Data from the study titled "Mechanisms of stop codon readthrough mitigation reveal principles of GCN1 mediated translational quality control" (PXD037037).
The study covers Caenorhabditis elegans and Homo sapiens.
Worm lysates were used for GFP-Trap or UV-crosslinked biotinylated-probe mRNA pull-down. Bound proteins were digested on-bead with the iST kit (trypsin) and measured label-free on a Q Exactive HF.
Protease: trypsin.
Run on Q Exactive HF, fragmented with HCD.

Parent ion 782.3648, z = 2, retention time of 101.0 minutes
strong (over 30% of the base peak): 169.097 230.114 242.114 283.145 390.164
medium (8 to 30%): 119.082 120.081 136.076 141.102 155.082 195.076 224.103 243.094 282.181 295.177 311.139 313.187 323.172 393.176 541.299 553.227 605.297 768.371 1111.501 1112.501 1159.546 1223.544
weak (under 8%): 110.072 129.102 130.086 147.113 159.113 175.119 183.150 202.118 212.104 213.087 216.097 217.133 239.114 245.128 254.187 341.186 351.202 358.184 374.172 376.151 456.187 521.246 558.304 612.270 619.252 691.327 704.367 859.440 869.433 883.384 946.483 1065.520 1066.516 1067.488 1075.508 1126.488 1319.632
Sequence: PGSVPGWDYPDM(ox)VK (strong) or PGSVPGWDYP(ox)DMVK (very weak)
Positional isomers that this scan does not fully resolve.
Mods: oxidation on M12
Chemical formula: C71H102N16O22S
Calculated monoisotopic mass: 1562.7075 Da
Precursor error: +4.8 ppm
Share of listed intensity explained: 31%
Cleavages seen: 7 of 13
From protein: Non-specific lipid-transfer protein-like 2 (daf-22, G5EDP2)
Location: 21-34
Protein's organism: Caenorhabditis elegans
Measured neutral mass: 1562.715 Da
Order not fixed by the main ion series: P1-G2, G6-W7, D8-Y9, P10-V13
Ions assigned under the best match: y1 147.113, y5 605.297, y7 883.384, y9 1126.488, y10 1223.544, y10 2+ 612.270, b2 155.082, b3 242.114, b4 341.186, y1-H2O 129.102, y1-NH3 130.086, y5-CH4SO 541.299, y6-CH4SO 704.367, y10-CH4SO 1159.546, b3-H2O 224.103, b4-H2O 323.172, a4 313.187, int DYP 376.151, int PGWD 456.187, int PGWDY 619.252, imm Y 136.076